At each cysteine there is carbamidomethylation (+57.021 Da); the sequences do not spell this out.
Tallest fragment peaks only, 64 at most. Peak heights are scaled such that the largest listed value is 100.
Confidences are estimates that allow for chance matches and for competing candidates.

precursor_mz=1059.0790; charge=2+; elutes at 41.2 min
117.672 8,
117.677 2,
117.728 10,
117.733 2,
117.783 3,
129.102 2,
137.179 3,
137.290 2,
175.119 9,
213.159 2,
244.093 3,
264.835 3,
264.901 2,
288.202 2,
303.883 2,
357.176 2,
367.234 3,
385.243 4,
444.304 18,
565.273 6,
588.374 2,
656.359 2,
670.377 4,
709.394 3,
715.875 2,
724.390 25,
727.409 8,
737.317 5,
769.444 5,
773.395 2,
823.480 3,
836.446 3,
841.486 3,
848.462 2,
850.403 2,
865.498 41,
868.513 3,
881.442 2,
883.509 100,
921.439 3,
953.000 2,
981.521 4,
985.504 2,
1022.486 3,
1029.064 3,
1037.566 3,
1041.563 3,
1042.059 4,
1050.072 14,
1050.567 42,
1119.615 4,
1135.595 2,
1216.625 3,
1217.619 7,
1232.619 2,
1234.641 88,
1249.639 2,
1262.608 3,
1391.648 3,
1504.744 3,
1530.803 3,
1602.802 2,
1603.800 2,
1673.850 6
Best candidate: LVTAIGDVVNHDPAVGDRLR (0.99)
Mods: none | Elemental formula: C91H153N29O29 | Monoisotopic mass: 2116.1389 Da | Precursor mass error: +2.1 ppm | Explained intensity: 77% | Bond coverage: 11 of 19 | Protein's organism: Homo sapiens | Measured neutral mass: 2116.143 Da | Order taken from the database: L1-V2, T3-A4, I5-D7, P13-D17
Peak labels:
y1	175.119
y2	288.202
y3	444.304
y8	883.509
y10	1135.595
y11	1249.639
y13²⁺	724.390
y18²⁺	953.000
b2	213.159
b4	385.243
b7	670.377
b8	769.444
b9	868.513
b11	1119.615
b12	1234.641
b17	1673.850
y8-H2O	865.498
y11-NH3	1232.619
y13-NH3²⁺	715.875
y14-NH3²⁺	773.395
y15-NH3	1602.802
b4-H2O	367.234
b12-H2O	1216.625
b12-NH3	1217.619
p-H2O²⁺	1050.072
p-NH3²⁺	1050.567
int. AIGD	357.176
y15-NH3+i	1603.800

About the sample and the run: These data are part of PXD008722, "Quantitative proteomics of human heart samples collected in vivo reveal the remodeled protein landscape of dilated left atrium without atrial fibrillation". Sample source (organism): Homo sapiens. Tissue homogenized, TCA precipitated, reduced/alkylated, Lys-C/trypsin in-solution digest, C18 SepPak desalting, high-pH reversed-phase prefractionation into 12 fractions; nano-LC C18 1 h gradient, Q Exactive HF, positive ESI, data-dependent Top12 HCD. Protease used: trypsin. How were the ions fragmented? By HCD.